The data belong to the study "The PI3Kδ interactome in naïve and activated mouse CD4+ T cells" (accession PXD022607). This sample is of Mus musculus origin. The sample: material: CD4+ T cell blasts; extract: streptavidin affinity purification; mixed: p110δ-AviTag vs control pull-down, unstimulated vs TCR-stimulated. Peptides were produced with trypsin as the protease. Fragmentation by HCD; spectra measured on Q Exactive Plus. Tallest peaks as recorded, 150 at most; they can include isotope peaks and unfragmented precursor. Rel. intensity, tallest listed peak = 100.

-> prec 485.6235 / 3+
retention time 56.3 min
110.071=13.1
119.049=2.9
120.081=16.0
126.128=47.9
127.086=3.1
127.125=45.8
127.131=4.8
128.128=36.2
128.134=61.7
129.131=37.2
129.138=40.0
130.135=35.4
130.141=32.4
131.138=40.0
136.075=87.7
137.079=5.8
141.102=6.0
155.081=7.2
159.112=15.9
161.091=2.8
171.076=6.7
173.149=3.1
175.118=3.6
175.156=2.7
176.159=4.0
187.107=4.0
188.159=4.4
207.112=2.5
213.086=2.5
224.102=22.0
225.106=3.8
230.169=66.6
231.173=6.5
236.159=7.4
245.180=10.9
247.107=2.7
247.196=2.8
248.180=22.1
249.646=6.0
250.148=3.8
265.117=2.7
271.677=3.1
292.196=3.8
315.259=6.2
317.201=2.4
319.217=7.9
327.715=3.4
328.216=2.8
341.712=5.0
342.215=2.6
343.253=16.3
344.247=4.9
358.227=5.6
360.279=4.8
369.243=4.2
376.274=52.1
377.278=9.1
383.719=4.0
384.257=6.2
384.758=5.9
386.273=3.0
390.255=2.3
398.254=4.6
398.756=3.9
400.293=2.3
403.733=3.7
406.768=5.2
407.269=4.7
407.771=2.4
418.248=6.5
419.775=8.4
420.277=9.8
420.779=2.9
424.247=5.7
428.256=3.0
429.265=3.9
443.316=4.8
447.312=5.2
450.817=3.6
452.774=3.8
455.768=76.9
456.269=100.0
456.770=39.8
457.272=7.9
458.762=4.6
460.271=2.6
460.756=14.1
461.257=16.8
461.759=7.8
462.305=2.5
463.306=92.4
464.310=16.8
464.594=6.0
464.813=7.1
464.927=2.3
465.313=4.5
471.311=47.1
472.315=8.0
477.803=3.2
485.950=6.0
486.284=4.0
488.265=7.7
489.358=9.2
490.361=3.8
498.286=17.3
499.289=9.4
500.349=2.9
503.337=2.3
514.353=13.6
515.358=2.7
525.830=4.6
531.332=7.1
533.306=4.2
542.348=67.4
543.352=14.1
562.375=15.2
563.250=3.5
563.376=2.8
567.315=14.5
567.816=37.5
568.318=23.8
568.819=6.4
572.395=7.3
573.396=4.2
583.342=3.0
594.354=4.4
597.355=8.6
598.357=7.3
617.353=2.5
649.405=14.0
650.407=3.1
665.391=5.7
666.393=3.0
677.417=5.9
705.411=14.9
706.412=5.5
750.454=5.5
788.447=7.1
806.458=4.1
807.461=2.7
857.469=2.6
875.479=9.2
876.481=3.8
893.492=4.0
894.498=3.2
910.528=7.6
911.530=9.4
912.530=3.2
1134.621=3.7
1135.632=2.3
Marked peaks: y1 at 376.274 | y2 at 463.306 | y3 at 562.375 | y4 at 649.405 | y5 at 750.454 | b1 at 343.253 | b2 at 471.311 | b3 at 542.348 | b4 at 705.411 | b5 at 806.458 | b6 at 893.492 | b5-18 at 788.447 | b6-18 at 875.479 | a1 at 315.259 | a2 at 443.316 | a3 at 514.353 | a4 at 677.417 | immonium Y at 136.075 | tag ion at 230.169 | reporter ion at 126.128 | reporter ion at 127.125 | reporter ion at 127.131 | reporter ion at 128.128 | reporter ion at 128.134 | reporter ion at 129.131 | reporter ion at 129.138 | reporter ion at 130.135 | reporter ion at 130.141 | reporter ion at 131.138 | immonium Y 13C at 137.079 | tag ion 13C at 231.173 | y1 13C at 377.278 | y2 13C at 464.310 | b2 13C at 472.315 | a3 13C at 515.358 | b3 13C at 543.352 | y3 13C at 563.376 | y4 13C at 650.407 | b4 13C at 706.412 | b5 13C at 807.461 | b6-18 13C at 876.481 | b6 13C at 894.498
Hits:
* (tmt)-LQAYTSVSK(tmt) | almost certain
PTMs: a TMT 6/10/11-plex tag on the N-terminus and a TMT 6/10/11-plex tag on K9; Molecular formula: C60[13C]8H113N13[15N]2O19; Calculated monoisotopic mass: 1453.8546 Da; Cleavages seen: 8 of 8; Precursor neutral mass: 1453.849 Da; Residues whose order the peaks leave open: none